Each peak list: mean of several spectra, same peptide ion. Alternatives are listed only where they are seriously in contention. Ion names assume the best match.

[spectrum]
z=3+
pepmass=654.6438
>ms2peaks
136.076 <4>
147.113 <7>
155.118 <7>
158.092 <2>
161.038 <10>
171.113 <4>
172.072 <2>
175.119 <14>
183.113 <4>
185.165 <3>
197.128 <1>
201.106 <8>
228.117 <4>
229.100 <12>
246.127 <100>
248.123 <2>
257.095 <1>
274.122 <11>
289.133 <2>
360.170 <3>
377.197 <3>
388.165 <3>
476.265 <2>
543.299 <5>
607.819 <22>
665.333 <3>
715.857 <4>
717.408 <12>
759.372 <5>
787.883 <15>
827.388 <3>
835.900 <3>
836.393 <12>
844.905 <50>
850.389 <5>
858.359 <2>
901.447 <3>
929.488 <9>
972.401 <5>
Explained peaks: 175.119 y1 +R; 377.197 y3 +AM; 476.265 y4 +V; 717.408 y6 +QL; 929.488 y8 +PD; 543.299 y9++ +R; 607.819 y10++ +E; 665.333 y11++ +D; 715.857 y12++ +T; 759.372 y13++ +S; 787.883 y14++ +G; 844.905 y15++ +N; 901.447 y16++ +I; 274.122 b2 +C(cam)I; 388.165 b3 +N; 158.092 y1-NH3; 289.133 y2-NH3; 835.900 y15-H2O++; 836.393 y15-NH3++; 246.127 a2; 360.170 a3; 171.113 VA internal; 172.072 NG internal
Putative IDs:
1. C(cam)INGSTDERPDQLVAMR [almost certain]
Mods: carbamidomethylation on C1; Elemental formula: C78H132N26O29S2; Calculated monoisotopic mass: 1960.9095 Da; Share of listed intensity explained: 79%; Bonds covered: 13 of 16

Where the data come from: Taxonomy: Escherichia coli. Fragmentation method: HCD.